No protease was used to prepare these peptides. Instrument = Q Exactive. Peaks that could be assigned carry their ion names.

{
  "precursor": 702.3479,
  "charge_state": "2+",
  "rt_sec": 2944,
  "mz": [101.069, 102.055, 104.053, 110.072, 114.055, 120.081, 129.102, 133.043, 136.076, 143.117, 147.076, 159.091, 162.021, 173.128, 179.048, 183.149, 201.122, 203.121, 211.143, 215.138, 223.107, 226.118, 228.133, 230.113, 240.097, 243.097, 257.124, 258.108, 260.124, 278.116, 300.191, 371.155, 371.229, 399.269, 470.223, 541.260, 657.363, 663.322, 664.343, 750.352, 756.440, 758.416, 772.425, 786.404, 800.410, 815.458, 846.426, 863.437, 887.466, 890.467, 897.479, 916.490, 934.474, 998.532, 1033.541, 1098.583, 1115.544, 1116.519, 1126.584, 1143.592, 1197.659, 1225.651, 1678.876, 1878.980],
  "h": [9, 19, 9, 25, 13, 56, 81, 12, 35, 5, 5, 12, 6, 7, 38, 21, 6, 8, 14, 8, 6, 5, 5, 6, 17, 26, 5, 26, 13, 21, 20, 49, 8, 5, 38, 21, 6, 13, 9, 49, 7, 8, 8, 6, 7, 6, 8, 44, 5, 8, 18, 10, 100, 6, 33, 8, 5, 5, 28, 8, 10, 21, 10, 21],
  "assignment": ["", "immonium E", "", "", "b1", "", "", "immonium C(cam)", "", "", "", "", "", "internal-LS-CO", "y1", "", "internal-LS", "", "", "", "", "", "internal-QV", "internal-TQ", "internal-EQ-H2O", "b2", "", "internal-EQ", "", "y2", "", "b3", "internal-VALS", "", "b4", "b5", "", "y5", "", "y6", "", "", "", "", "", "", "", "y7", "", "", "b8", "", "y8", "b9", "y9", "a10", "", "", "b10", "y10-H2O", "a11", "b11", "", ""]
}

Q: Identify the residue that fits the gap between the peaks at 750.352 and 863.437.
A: The difference is 113.085, which corresponds to leucine or isoleucine (L/I), residue mass 113.084.

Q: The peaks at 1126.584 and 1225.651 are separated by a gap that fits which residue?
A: It works out to 99.067, which fits valine (V) (residue mass 99.068).

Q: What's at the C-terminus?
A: Cysteine (C).

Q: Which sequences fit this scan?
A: [Acetyl]-AEQVALSRTQVC[Carbamidomethyl]
Match probability: 0.99
Other candidates: none found

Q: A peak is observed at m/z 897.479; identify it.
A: That's b8 at m/z 897.479, in other words the first 8 residues (AEQVALSR), charge 1+.

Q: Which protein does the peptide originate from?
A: Glucose-6-phosphate 1-dehydrogenase X (G6pdx, Q00612), residues 2 to 13.

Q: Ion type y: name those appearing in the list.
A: y1, y2, y5, y6, y7, y8 and y9.